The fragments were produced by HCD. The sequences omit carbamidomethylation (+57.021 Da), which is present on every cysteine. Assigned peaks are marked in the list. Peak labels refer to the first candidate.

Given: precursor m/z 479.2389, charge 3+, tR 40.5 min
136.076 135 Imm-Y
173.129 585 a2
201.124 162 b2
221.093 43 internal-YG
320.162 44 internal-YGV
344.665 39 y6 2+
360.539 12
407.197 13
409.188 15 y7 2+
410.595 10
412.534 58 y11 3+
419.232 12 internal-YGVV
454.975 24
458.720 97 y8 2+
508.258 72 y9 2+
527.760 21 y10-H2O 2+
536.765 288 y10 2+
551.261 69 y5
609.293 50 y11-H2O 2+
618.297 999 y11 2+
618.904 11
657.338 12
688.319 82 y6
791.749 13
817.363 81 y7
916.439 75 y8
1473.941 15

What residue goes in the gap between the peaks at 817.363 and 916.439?
The gap amounts to 99.076; the matching residue is valine (V) at residue mass 99.068.

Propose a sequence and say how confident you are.
SLYGVVEHSGTMR
Assignment confidence: 0.99